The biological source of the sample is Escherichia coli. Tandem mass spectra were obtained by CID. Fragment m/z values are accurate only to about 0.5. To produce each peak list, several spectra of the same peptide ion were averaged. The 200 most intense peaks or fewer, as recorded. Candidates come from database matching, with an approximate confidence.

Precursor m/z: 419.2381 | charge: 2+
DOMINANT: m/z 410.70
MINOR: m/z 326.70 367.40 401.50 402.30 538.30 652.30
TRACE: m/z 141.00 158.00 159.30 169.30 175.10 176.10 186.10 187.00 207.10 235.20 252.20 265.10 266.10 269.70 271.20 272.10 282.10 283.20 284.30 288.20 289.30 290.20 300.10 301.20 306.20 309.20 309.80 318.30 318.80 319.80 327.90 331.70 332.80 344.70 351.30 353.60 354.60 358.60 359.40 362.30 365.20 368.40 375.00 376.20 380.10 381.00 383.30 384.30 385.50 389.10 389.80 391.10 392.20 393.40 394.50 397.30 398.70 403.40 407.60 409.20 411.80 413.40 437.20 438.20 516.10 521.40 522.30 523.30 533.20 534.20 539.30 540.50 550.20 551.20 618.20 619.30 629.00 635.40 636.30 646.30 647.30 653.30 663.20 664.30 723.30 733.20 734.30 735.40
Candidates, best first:
1. NANHIIR | 99%
Modifications: none | Molecular formula: C35H60N14O10 | Calculated monoisotopic mass: 836.4617 Da | Share of listed intensity explained: 60% | Bond coverage: 6 of 6 | Protein's organism: Escherichia coli | Order not shown by the fragments: none
Identified fragments: 175.10 [y1], 186.10 [b2], 288.20 [y2], 326.70 [y5^2], 362.30 [y6^2], 409.20 [a4], 410.70 [parent-H2O^2], 437.20 [b4], 438.20 [b4 13C], 538.30 [y4], 539.30 [y4 13C], 550.20 [b5], 551.20 [b5 13C], 652.30 [y5], 653.30 [y5 13C], 663.20 [b6], 664.30 [b6 13C]